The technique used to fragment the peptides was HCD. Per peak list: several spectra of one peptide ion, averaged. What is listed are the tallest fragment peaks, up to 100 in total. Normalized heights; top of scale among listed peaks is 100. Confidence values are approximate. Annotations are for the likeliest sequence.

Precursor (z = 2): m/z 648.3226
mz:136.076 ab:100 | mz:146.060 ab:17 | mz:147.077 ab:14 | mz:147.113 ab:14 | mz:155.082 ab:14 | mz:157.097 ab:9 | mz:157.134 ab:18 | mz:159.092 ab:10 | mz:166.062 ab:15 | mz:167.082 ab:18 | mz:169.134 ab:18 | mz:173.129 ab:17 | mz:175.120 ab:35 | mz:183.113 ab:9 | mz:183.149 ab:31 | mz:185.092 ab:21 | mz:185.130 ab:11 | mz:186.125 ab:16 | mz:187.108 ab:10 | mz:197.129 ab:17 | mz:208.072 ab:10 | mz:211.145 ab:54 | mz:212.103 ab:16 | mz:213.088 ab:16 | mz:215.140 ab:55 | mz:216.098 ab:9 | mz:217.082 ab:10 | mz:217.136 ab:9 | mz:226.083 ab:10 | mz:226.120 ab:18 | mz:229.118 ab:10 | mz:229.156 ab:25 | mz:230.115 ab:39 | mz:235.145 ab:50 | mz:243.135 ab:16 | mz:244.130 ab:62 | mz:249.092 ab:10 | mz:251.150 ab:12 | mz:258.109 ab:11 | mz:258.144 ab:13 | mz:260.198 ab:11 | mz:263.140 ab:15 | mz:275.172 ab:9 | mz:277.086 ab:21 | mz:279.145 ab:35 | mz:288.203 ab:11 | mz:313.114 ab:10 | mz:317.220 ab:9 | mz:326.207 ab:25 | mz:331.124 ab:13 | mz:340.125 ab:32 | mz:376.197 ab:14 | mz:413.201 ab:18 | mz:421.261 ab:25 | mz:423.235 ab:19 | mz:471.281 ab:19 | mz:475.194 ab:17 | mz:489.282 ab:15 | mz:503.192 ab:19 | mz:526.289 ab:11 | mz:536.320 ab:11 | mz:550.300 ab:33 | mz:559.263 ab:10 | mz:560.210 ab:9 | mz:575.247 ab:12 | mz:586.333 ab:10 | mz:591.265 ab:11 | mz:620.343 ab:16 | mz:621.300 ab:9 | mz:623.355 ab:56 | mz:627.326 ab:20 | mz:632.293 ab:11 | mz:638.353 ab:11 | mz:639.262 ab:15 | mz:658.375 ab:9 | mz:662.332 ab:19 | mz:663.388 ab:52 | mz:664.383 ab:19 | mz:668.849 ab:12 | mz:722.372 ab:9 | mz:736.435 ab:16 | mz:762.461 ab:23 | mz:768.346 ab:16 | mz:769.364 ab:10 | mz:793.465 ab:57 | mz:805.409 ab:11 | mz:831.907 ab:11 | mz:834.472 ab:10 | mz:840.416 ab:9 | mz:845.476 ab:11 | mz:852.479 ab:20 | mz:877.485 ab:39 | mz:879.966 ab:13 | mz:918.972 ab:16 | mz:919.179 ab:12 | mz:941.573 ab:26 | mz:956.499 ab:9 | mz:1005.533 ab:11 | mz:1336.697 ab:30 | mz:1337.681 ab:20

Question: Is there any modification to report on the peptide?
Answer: Yes, it has cyclisation to pyroglutamate on E1.

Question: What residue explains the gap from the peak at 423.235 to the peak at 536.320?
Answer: The two peaks differ by 113.085; this matches leucine or isoleucine (L/I), residue mass 113.084.

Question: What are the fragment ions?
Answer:
* 136.08 = imm(Y)
* 793.47 = y(7)
* 623.36 = y(5)
* 175.12 = y(1)
* 340.13 = b(3)
* 503.19 = b(4)
* 423.24 = y(3)
* 475.19 = a(4)
* 736.44 = y(6)
* 536.32 = y(4)
* 208.07 = b(2)-H2O
* 226.08 = b(2)
* 560.21 = b(5)

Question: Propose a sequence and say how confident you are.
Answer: E(pyro)NNYGLSITFR - firm

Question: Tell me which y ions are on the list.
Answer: y1, y3, y4, y5, y6 and y7.